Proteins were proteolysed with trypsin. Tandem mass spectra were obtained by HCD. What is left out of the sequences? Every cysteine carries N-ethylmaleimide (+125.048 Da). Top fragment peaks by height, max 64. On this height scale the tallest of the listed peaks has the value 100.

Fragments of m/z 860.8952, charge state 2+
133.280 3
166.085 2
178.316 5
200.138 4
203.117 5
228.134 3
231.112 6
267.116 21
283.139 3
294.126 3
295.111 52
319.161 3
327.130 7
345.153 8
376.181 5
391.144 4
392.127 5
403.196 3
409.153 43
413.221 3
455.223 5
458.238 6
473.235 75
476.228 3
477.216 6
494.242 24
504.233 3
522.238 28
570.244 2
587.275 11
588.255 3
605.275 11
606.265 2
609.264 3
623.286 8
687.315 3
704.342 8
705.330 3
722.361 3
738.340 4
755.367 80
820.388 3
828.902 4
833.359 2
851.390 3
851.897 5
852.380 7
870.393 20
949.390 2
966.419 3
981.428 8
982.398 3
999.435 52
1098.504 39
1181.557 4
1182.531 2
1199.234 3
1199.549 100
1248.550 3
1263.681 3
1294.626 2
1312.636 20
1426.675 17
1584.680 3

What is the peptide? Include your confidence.
M(ox)FNITVEDPANPGGDK
Assignment confidence: 99%
Could also be: n/a

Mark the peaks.
NI-CO internal at 200.138, NI internal at 228.134, b2-CH4SO at 231.112, a2 at 267.116, PAN internal at 283.139, b2 at 295.111, y3 at 319.161, PGGD internal at 327.130, b3-CH4SO at 345.153, y4 at 376.181, b3-H2O at 391.144, b3-NH3 at 392.127, b3 at 409.153, y5-H2O at 455.223, b4-CH4SO at 458.238, y5 at 473.235, a4 at 494.242, b4 at 522.238, y6 at 587.275, b5-H2O at 605.275, b5 at 623.286, b6-H2O at 704.342, b6-NH3 at 705.330, y8-NH3 at 738.340, y8 at 755.367, b7 at 851.390, parent-NH3++ at 852.380, y9 at 870.393, b8-NH3 at 949.390, b8 at 966.419, y10-H2O at 981.428, y10 at 999.435, y11 at 1098.504, y12-NH3 at 1182.531, y12 at 1199.549, b11 at 1248.550, y13-H2O at 1294.626, y13 at 1312.636, y14 at 1426.675

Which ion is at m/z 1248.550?
The signal at m/z 1248.550 corresponds to b11, namely the first 11 residues (MFNITVEDPAN), charge 1+.

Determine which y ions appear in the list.
y3, y4, y5, y6, y8, y9, y10, y11, y12, y13 and y14.

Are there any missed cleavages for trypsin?
No.